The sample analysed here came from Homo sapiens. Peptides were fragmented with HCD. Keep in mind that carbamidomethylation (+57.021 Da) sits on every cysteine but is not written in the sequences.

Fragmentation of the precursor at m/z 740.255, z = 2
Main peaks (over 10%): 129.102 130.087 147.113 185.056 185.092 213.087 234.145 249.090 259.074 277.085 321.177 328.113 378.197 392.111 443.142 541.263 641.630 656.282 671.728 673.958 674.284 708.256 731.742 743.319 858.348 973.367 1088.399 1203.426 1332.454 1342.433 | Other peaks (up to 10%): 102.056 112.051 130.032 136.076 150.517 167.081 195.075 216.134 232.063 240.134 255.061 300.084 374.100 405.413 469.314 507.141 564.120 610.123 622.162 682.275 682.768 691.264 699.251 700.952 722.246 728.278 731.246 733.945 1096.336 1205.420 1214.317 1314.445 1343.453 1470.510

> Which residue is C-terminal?
Lysine, symbol K.

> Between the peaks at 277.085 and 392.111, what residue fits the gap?
It works out to 115.026, which fits aspartate (D) (residue mass 115.027).

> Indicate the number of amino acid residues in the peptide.
Residue count: 13.

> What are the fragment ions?
147.11 = y1, 234.15 = y2, 321.18 = y3, 378.20 = y4, 541.26 = y5, 656.28 = y6, 743.32 = y7, 858.35 = y8, 973.37 = y9, 1088.40 = y10, 1203.43 = y11, 1332.45 = y12, 277.09 = b2, 392.11 = b3, 507.14 = b4, 622.16 = b5, 129.10 = y1-H2O, 130.09 = y1-NH3, 216.13 = y2-H2O, 1314.45 = y12-H2O, 213.09 = b2-CH4SO, 259.07 = b2-H2O, 328.11 = b3-CH4SO, 374.10 = b3-H2O, 443.14 = b4-CH4SO, 249.09 = a2, 708.26 = parent-CH4SO++, 731.25 = parent-H2O++, 731.74 = parent-NH3++, 102.06 = imm(E), 136.08 = imm(Y)

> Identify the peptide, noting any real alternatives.
M(+15.99)EDDDDSDYGSSK 99%